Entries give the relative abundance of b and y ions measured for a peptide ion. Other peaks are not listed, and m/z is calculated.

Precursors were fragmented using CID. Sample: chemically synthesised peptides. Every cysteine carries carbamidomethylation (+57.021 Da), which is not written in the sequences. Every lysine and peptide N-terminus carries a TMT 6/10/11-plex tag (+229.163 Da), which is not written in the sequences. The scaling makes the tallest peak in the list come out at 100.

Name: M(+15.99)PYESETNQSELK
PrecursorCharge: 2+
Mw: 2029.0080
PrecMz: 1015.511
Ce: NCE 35
peak_list:
  376.276: 25  # y1
  377.206: 28  # b1
  489.360: 18  # y2
  618.402: 4  # y3
  637.322: 4  # b3
  705.434: 18  # y4
  766.364: 13  # b4
  833.493: 11  # y5
  853.396: 6  # b5
  947.536: 11  # y6
  982.439: 20  # b6
  1048.584: 21  # y7
  1083.487: 4  # b7
  1177.626: 10  # y8
  1197.530: 4  # b8
  1264.658: 41  # y9
  1325.588: 4  # b9
  1393.701: 7  # y10
  1412.620: 3  # b10
  1541.663: 11  # b11
  1556.764: 3  # y11
  1653.817: 69  # y12
  1654.747: 100  # b12

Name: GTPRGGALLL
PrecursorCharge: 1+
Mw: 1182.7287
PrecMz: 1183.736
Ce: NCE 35
peak_list:
  388.239: 10  # b2
  641.393: 22  # b4
  698.415: 5  # b5
  699.451: 3  # y7
  755.436: 5  # b6
  796.504: 56  # y8
  826.473: 6  # b7
  897.552: 9  # y9
  939.557: 17  # b8
  1052.641: 100  # b9

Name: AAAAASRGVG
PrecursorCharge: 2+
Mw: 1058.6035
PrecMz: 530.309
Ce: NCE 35
peak_list:
  175.108: 3  # y2
  232.129: 2  # y3
  273.653: 13  # y6 2+
  301.207: 29  # b1
  344.690: 6  # y8 2+
  372.244: 24  # b2
  380.209: 2  # y9 2+
  388.230: 3  # y4
  414.748: 83  # b7 2+
  443.282: 100  # b3
  475.262: 10  # y5
  492.793: 81  # b9 2+
  514.319: 38  # b4
  546.299: 11  # y6
  585.356: 34  # b5
  617.337: 22  # y7
  672.388: 21  # b6
  688.374: 31  # y8
  759.411: 52  # y9
  828.489: 2  # b7
  885.510: 4  # b8

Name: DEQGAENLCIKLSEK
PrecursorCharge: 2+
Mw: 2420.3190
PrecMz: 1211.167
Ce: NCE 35
peak_list:
  345.197: 6  # b1
  376.276: 15  # y1
  474.240: 12  # b2
  505.318: 7  # y2
  592.350: 22  # y3
  602.298: 13  # b3
  659.320: 11  # b4
  668.407: 3  # y7 2+
  705.434: 21  # y4
  724.949: 3  # y8 2+
  730.357: 13  # b5
  781.971: 11  # y9 2+
  846.492: 6  # y10 2+
  859.399: 47  # b6
  882.010: 4  # y11 2+
  910.521: 14  # y12 2+
  915.495: 15  # b12 2+
  959.011: 5  # b13 2+
  973.442: 24  # b7
  974.551: 22  # y13 2+
  1023.533: 27  # b14 2+
  1039.072: 100  # y14 2+
  1062.692: 43  # y5
  1086.526: 22  # b8
  1175.776: 16  # y6
  1246.557: 16  # b9
  1335.807: 33  # y7
  1359.641: 15  # b10
  1448.891: 16  # y8
  1562.934: 35  # y9
  1691.977: 12  # y10
  1716.899: 16  # b11
  1763.014: 4  # y11
  1820.035: 11  # y12
  1829.983: 14  # b12
  1917.015: 4  # b13
  1948.094: 4  # y13

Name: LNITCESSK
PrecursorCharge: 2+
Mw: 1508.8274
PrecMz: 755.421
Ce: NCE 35
peak_list:
  343.254: 32  # b1
  376.276: 20  # y1
  457.297: 71  # b2
  463.308: 17  # y2
  550.340: 61  # y3
  570.381: 41  # b3
  671.429: 32  # b4
  679.382: 25  # y4
  831.460: 14  # b5
  839.413: 45  # y5
  940.461: 100  # y6
  960.502: 44  # b6
  1047.534: 12  # b7
  1053.545: 27  # y7
  1134.566: 12  # b8
  1167.588: 75  # y8

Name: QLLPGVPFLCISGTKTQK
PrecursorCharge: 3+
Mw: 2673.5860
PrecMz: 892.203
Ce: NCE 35
peak_list:
  358.229: 11  # b1
  376.276: 15  # y1
  471.313: 19  # b2
  481.824: 1  # y4 2+
  504.334: 2  # y2
  560.858: 3  # y6 2+
  584.397: 32  # b3
  604.374: 6  # y7 2+
  605.382: 4  # y3
  660.916: 5  # y8 2+
  681.450: 2  # b4
  738.471: 3  # b5
  740.932: 7  # y9 2+
  797.474: 6  # y10 2+
  837.540: 31  # b6
  871.008: 38  # y11 2+
  919.534: 33  # y12 2+
  934.592: 3  # b7
  962.640: 2  # y4
  969.068: 5  # y13 2+
  997.579: 5  # y14 2+
  1035.613: 4  # b15 2+
  1046.105: 100  # y15 2+
  1063.688: 5  # y5
  1081.661: 3  # b8
  1086.137: 3  # b16 2+
  1102.647: 17  # y16 2+
  1120.709: 6  # y6
  1150.166: 10  # b17 2+
  1159.190: 12  # y17 2+
  1194.745: 4  # b9
  1207.741: 9  # y7
  1320.825: 2  # y8
  1354.775: 1  # b10
  1467.859: 1  # b11
  1480.856: 5  # y9
  1554.891: 1  # b12
  1838.061: 4  # y12
  1937.129: 1  # y13

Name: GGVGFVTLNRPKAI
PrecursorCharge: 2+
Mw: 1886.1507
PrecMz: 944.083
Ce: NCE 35
peak_list:
  287.192: 8  # b1
  344.213: 22  # b2
  443.282: 35  # b3
  500.303: 39  # b4
  560.397: 6  # y3
  571.366: 6  # y8 2+
  615.861: 16  # b10 2+
  620.901: 18  # y9 2+
  647.371: 78  # b5
  657.450: 100  # y4
  722.945: 12  # y11 2+
  746.440: 55  # b6
  772.480: 8  # y12 2+
  800.990: 10  # y13 2+
  813.551: 67  # y5
  843.017: 67  # b12 2+
  847.488: 39  # b7
  878.535: 98  # b13 2+
  927.594: 57  # y6
  960.572: 16  # b8
  1040.678: 25  # y7
  1074.615: 24  # b9
  1141.725: 71  # y8
  1230.716: 47  # b10
  1240.794: 41  # y9
  1387.862: 14  # y10
  1444.884: 47  # y11
  1543.952: 6  # y12
  1600.974: 10  # y13

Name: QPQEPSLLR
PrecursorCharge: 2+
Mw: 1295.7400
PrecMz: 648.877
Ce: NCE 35
peak_list:
  357.711: 3  # y6 2+
  358.229: 51  # b1
  470.267: 2  # y8 2+
  583.340: 5  # b3
  585.372: 56  # y5
  712.383: 49  # b4
  714.414: 3  # y6
  842.473: 1  # y7
  896.468: 4  # b6
  939.526: 100  # y8
  1009.552: 8  # b7
  1122.636: 10  # b8

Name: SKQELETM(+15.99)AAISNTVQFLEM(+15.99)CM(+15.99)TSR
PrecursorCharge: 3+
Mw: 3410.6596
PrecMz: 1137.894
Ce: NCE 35
peak_list:
  363.199: 4  # y3
  466.284: 2  # b4 2+
  510.234: 7  # y4
  522.826: 4  # b5 2+
  530.217: 4  # y8 2+
  587.348: 9  # b6 2+
  637.871: 4  # b7 2+
  667.781: 4  # y10 2+
  670.265: 22  # y5
  674.460: 4  # b2
  711.389: 17  # b8 2+
  717.315: 4  # y11 2+
  746.908: 24  # b9 2+
  767.839: 2  # y12 2+
  782.426: 85  # b10 2+
  802.519: 4  # b3
  817.300: 20  # y6
  824.860: 15  # y13 2+
  838.968: 59  # b11 2+
  868.376: 7  # y14 2+
  882.484: 50  # b12 2+
  924.918: 4  # y15 2+
  931.561: 13  # b4
  939.506: 37  # b13 2+
  946.343: 43  # y7
  960.437: 7  # y16 2+
  990.030: 15  # b14 2+
  995.955: 13  # y17 2+
  1039.564: 59  # b15 2+
  1044.645: 9  # b5
  1059.427: 35  # y8
  1069.473: 7  # y18 2+
  1103.593: 100  # b16 2+
  1119.997: 52  # y19 2+
  1173.688: 9  # b6
  1177.127: 54  # b17 2+
  1184.518: 4  # y20 2+
  1206.495: 46  # y9
  1233.669: 67  # b18 2+
  1241.060: 4  # y21 2+
  1274.736: 2  # b7
  1298.191: 54  # b19 2+
  1305.581: 2  # y22 2+
  1334.554: 48  # y10
  1369.611: 7  # y23 2+
  1371.708: 65  # b20 2+
  1421.771: 13  # b8
  1433.622: 22  # y11
  1451.724: 13  # b21 2+
  1492.808: 11  # b9
  1525.241: 17  # b22 2+
  1534.670: 13  # y12
  1563.845: 13  # b10
  1575.765: 13  # b23 2+
  1619.281: 11  # b24 2+
  1648.713: 15  # y13
  1676.929: 13  # b11
  1735.745: 35  # y14
  1763.961: 4  # b12
  1848.829: 7  # y15
  1878.004: 2  # b13
  1919.866: 2  # y16

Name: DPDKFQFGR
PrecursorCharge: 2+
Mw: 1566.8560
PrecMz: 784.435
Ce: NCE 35
peak_list:
  345.197: 7  # b1
  506.301: 24  # y6 2+
  507.267: 1  # y4
  557.277: 10  # b3
  595.335: 1  # b6 2+
  612.340: 100  # y8 2+
  654.336: 1  # y5
  697.379: 1  # b8 2+
  1011.594: 10  # y6
  1223.673: 8  # y8